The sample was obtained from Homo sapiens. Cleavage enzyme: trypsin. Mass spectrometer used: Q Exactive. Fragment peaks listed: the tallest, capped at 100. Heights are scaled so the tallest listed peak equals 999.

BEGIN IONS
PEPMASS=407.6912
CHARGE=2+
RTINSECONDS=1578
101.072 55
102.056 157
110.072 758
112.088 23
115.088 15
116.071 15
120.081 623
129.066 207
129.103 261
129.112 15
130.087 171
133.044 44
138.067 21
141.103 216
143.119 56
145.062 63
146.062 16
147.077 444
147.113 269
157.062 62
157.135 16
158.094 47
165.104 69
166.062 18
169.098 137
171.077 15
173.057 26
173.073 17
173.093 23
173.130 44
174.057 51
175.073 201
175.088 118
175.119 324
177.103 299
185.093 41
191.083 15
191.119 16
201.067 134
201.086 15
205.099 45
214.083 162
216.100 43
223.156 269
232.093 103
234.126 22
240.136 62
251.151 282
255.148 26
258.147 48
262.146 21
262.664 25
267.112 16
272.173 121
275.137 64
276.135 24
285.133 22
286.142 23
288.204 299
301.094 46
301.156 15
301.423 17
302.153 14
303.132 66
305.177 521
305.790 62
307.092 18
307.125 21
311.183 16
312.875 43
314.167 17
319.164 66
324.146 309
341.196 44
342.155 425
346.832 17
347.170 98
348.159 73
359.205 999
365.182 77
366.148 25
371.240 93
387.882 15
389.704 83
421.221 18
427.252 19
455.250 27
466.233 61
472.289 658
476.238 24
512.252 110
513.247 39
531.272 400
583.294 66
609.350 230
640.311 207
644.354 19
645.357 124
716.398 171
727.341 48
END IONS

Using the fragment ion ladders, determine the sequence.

With m/z 407.6912 and charge 2+, the precursor has a neutral mass of 813.368 Da.

y series from the C-terminal end, starting value H2O + H+ (19.018):
y1 147.113: +128.095 = K
y ion 365.182: +218.069 = a gap that fits A + M(+15.99), or M + S (order open)
y ion 512.252: +147.070 = F
y ion 583.294: +71.042 = A
y ion 640.311: +57.017 = G
y ion 727.341: +87.030 = S
Remaining mass between the last y ion and MH+: 87.03 = S

b-ion ladder, read starting at the N-terminus, from a single proton (1.007):
b2 175.073: +174.066 = a gap consistent with S + S
b3 232.093: +57.020 = G
b4 303.132: +71.039 = A
Gap from the last b ion to MH+ - H2O: 493.23 = a gap (residues unknown)

Combined: SSGAF<gap 218.069>K. These steps give only the mass of each gap.

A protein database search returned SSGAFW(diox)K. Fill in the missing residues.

218.069 = W(diox) (calculated 218.069)
Peptide mass: 813.366 Da (calculated).

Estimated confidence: 0.90
Peak annotations: 120.081 = imm. F; 147.077 = a2; 147.113 = y1; 129.103 = y1-H2O; 640.311 = y5; 175.073 = b2; 130.087 = y1-NH3; 214.083 = b3-H2O; 512.252 = y3; 232.093 = b3; 347.170 = y2-H2O; 365.182 = y2; 348.159 = y2-NH3; 583.294 = y4; 303.132 = b4; 275.137 = a4; 157.062 = b2-H2O; 727.341 = y6; 216.100 = int SGA; 276.135 = int GAF